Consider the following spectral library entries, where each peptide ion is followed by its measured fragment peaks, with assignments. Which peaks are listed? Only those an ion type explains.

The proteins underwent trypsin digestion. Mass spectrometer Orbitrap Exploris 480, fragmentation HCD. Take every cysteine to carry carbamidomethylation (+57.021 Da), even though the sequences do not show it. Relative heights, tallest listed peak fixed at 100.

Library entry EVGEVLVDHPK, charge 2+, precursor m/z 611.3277
| 993.534 | 100 | "y9",
| 807.472 | 61 | "y7",
| 708.402 | 92 | "y6",
| 595.319 | 46 | "y5",
| 496.250 | 49 | "y4",
| 465.246 | 15 | "internal LVDH",
| 415.179 | 17 | "b4",
| 397.171 | 33 | "b4-H2O",
| 381.223 | 17 | "y3",
| 352.160 | 19 | "internal VDH",
| 286.140 | 28 | "b3",
| 244.165 | 35 | "y2",
| 229.118 | 29 | "b2",
| 211.107 | 23 | "b2-H2O",
| 201.124 | 96 | "a2",
| 129.102 | 27 | "y1-H2O",
| 110.071 | 12 | "immonium H",
| 102.055 | 19 | "a1"
Certainty: firm, 99%

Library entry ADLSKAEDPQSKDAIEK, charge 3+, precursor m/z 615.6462
| 1015.544 | 3 | "y9",
| 830.389 | 23 | "b8",
| 790.427 | 8 | "y7",
| 773.392 | 5 | "y14(2+)",
| 729.874 | 3 | "y13(2+)",
| 715.362 | 2 | "b7",
| 665.827 | 4 | "y12(2+)",
| 575.304 | 2 | "y5",
| 508.274 | 38 | "y9(2+)",
| 499.757 | 3 | "y9-NH3(2+)",
| 499.269 | 2 | "y9-H2O(2+)",
| 460.276 | 2 | "y4",
| 300.156 | 3 | "b3",
| 276.155 | 3 | "y2",
| 258.144 | 4 | "b5(2+)",
| 187.071 | 4 | "b2",
| 159.077 | 2 | "a2",
| 147.113 | 10 | "y1",
| 130.087 | 4 | "y1-NH3",
| 129.102 | 100 | "y1-H2O",
| 101.071 | 2 | "immonium Q"
Certainty: firm, 99%

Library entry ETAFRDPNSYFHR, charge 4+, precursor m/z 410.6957
| 823.379 | 3 | "y6",
| 709.342 | 9 | "y5",
| 702.314 | 7 | "b6-H2O",
| 622.307 | 8 | "y4",
| 490.241 | 8 | "internal AFRD",
| 459.246 | 26 | "y3",
| 452.207 | 3 | "y7-NH3(2+)",
| 419.203 | 7 | "internal FRD",
| 312.177 | 11 | "y2",
| 230.125 | 4 | "y3(2+)",
| 213.087 | 6 | "b2-H2O",
| 175.119 | 16 | "y1",
| 136.076 | 24 | "immonium Y",
| 120.081 | 100 | "immonium F",
| 110.071 | 7 | "immonium H",
| 102.055 | 10 | "a1"
Certainty: firm, 99%

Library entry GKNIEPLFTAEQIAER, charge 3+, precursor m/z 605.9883
| 1064.542 | 20 | "y9",
| 982.540 | 10 | "b9-H2O",
| 917.467 | 58 | "y8",
| 899.493 | 28 | "b8",
| 816.421 | 65 | "y7",
| 752.431 | 48 | "b7",
| 745.384 | 81 | "y6",
| 727.368 | 10 | "y6-H2O",
| 639.351 | 12 | "b6",
| 616.342 | 63 | "y5",
| 599.316 | 11 | "y5-NH3",
| 542.293 | 33 | "b5",
| 524.280 | 8 | "b5-H2O",
| 488.283 | 55 | "y4",
| 441.251 | 13 | "b8-H2O(2+)",
| 413.252 | 8 | "b4",
| 375.198 | 64 | "y3",
| 357.176 | 10 | "internal NIE",
| 304.161 | 21 | "y2",
| 272.171 | 14 | "a3",
| 228.134 | 10 | "internal NI",
| 211.144 | 29 | "internal PL",
| 201.086 | 11 | "internal AE",
| 200.138 | 10 | "internal NI-CO",
| 186.123 | 21 | "b2",
| 183.149 | 25 | "internal PL-CO",
| 175.119 | 38 | "y1",
| 173.092 | 23 | "internal TA",
| 145.097 | 12 | "internal TA-CO",
| 120.081 | 100 | "immonium F",
| 102.055 | 16 | "immonium E",
| 101.071 | 15 | "immonium Q"
Certainty: firm, 99%

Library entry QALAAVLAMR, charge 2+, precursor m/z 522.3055
| 915.551 | 14 | "y9",
| 844.506 | 87 | "y8",
| 731.424 | 100 | "y7",
| 660.386 | 95 | "y6",
| 513.301 | 72 | "prec-H2O(2+)",
| 490.280 | 52 | "y4",
| 438.233 | 21 | "b5-NH3",
| 377.196 | 24 | "y3",
| 367.197 | 36 | "b4-NH3",
| 366.215 | 10 | "y7(2+)",
| 313.187 | 26 | "b3",
| 296.160 | 41 | "b3-NH3",
| 295.177 | 16 | "y5(2+)",
| 213.160 | 7 | "internal VL",
| 200.103 | 41 | "b2",
| 185.165 | 13 | "internal VL-CO",
| 185.129 | 8 | "internal AL",
| 182.093 | 39 | "b2-H2O",
| 175.119 | 35 | "y1",
| 172.108 | 35 | "a2",
| 171.113 | 8 | "internal AV",
| 157.134 | 7 | "internal AL-CO",
| 101.071 | 19 | "a1"
Certainty: firm, 99%

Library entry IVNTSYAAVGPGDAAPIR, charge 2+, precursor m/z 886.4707
| 1559.781 | 7 | "y16",
| 1445.765 | 5 | "y15",
| 1344.693 | 15 | "y14",
| 1257.659 | 25 | "y13",
| 1094.590 | 44 | "y12",
| 1023.556 | 33 | "y11",
| 952.520 | 38 | "y10",
| 919.492 | 6 | "b9",
| 902.471 | 6 | "b9-NH3",
| 901.483 | 3 | "b9-H2O",
| 877.956 | 3 | "prec-NH3(2+)",
| 853.450 | 100 | "y9",
| 820.426 | 7 | "b8",
| 803.403 | 7 | "b8-NH3",
| 802.415 | 6 | "b8-H2O",
| 796.431 | 30 | "y8",
| 749.388 | 5 | "b7",
| 732.361 | 5 | "b7-NH3",
| 731.371 | 5 | "b7-H2O",
| 678.356 | 3 | "b6",
| 660.339 | 6 | "b6-H2O",
| 527.326 | 12 | "y5",
| 497.274 | 6 | "b5-H2O",
| 456.292 | 6 | "y4",
| 428.251 | 5 | "b4",
| 385.254 | 13 | "y3",
| 327.204 | 8 | "b3",
| 315.165 | 4 | "internal VNT",
| 216.099 | 8 | "internal NT",
| 213.161 | 8 | "b2",
| 185.164 | 10 | "a2",
| 175.120 | 7 | "y1",
| 136.076 | 3 | "immonium Y"
Certainty: firm, 99%